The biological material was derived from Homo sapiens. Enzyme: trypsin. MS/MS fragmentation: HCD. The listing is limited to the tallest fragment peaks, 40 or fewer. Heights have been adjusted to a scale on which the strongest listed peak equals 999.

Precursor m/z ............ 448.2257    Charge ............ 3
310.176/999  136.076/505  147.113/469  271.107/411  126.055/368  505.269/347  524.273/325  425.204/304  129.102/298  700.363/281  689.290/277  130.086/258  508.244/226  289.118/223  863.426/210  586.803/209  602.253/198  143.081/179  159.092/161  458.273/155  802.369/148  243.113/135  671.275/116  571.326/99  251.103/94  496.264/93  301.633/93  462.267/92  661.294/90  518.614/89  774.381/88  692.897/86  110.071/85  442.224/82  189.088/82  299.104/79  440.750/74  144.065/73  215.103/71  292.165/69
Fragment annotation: 147.113 [y1] | 310.176 [y2] | 425.204 [y3] | 524.273 [y4] | 440.750 [y7^2+] | 505.269 [y8^2+] | 586.803 [y9^2+] | 129.102 [y1-H2O] | 130.086 [y1-NH3] | 292.165 [y2-H2O] | 496.264 [y8-H2O^2+] | 602.253 [b4-NH3] | 301.633 [b4-NH3^2+] | 689.290 [b5-NH3] | 802.369 [b6-NH3] | 508.244 [b8-H2O^2+] | 143.081 [a1] | 442.224 [p-H2O^3+] | 215.103 [internal-VD] | 136.076 [Y immonium]
Peptide matches: {"[Acetyl]-QYERSIVDYK": 0.99}
PTMs: acetylation on the N-terminus; Theoretical neutral mass: 1341.6565 Da; Share of listed intensity explained: 63%; Backbone bonds with an ion: 7 of 9; Precursor neutral mass: 1341.655 Da; Residues the ladder does not order: R4-I6